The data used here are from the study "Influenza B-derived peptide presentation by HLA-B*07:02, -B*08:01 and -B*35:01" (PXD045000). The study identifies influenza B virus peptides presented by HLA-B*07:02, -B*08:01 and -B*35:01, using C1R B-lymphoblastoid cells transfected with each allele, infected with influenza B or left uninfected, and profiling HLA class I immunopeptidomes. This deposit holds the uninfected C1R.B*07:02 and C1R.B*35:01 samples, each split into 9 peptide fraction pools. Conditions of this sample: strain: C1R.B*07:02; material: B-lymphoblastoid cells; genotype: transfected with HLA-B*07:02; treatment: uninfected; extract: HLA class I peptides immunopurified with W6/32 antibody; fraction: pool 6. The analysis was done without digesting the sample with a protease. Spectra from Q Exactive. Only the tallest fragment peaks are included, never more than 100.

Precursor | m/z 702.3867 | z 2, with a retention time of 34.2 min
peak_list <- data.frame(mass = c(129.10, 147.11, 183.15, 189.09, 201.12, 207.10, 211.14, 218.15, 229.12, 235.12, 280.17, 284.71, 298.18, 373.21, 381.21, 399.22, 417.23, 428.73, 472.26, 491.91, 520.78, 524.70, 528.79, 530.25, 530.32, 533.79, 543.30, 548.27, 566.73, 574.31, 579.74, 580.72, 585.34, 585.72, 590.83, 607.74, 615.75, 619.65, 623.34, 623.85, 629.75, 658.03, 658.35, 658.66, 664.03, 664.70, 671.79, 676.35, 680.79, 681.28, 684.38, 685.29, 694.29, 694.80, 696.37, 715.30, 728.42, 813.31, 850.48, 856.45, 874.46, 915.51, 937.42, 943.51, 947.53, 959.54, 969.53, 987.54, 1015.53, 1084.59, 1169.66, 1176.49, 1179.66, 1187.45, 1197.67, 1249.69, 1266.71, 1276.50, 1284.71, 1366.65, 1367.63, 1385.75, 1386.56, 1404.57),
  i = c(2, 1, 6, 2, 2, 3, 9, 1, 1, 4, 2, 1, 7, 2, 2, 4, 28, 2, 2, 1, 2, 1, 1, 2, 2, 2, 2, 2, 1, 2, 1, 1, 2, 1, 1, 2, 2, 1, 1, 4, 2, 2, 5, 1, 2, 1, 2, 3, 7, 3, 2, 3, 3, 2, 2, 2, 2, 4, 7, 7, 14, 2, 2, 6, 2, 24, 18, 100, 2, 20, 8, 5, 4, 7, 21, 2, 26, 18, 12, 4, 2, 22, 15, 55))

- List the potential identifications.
  HPRSPTPTLPLST
Reliability: 99%
Also possible: -

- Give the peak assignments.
  y2	207.10
y4	417.23
y5	530.32
y7	728.42
y11	1169.66
y11++	585.34
y12	1266.71
b2	235.12
b6	676.35
b8	874.46
b9	987.54
b10	1084.59
b11	1197.67
b12	1284.71
y2-H2O	189.09
y4-H2O	399.22
y12-NH3	1249.69
b3-H2O	373.21
b6-H2O	658.35
b8-H2O	856.45
b8-H2O++	428.73
b9-H2O	969.53
b10-H2O++	533.79
b11-H2O	1179.66
b11-NH3++	590.83
a9	959.54
internal LP-CO	183.15
internal LS	201.12
internal LP	211.14
internal PLS-H2O	280.17
internal PLS	298.18